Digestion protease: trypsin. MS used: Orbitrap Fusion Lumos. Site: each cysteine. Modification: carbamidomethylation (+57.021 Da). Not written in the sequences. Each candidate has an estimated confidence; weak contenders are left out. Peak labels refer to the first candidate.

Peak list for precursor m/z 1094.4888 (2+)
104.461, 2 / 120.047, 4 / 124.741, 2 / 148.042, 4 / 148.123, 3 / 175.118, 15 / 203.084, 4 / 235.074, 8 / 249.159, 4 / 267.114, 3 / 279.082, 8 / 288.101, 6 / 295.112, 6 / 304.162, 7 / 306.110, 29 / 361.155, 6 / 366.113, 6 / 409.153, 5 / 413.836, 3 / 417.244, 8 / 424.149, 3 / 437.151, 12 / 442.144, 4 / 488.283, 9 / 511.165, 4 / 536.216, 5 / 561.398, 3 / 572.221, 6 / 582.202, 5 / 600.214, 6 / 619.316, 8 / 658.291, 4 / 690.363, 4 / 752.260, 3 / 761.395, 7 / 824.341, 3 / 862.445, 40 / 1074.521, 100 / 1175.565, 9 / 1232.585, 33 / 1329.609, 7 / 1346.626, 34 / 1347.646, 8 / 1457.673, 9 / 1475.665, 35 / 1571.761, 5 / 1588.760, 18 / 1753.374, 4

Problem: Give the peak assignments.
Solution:
mz,ion
175.118,y1+
304.162,y2+
417.244,y3+
488.283,y4+
619.316,y5+
690.363,y6+
761.395,y7+
862.445,y8+
1074.521,y10+
1175.565,y11+
1232.585,y12+
1346.626,y13+
1475.665,y14+
1588.760,y15+
306.110,b3+
437.151,b4+
600.214,b5+
1329.609,y13-NH3+
1457.673,y14-H2O+
1571.761,y15-NH3+
288.101,b3-H2O+
536.216,b5-CH4SO+
582.202,b5-H2O+
824.341,b7-H2O+
409.153,a4+
572.221,a5+
203.084,internal AM
235.074,internal SM[Oxidation]
267.114,internal MY-CO
279.082,internal M[Oxidation]M
295.112,internal MY
366.113,internal SM[Oxidation]M
442.144,internal M[Oxidation]MY

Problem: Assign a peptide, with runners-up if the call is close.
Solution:
- ASM[Oxidation]MYLENGTPDTAAMALER | almost certain

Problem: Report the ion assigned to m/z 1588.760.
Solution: Ion: y15+. m/z: 1588.760. Corresponds to the last 15 residues (LENGTPDTAAMALER), charge 1+.

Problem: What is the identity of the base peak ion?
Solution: The ion at m/z 1074.521 is y10+, corresponding to the last 10 residues (PDTAAMALER), charge 1+.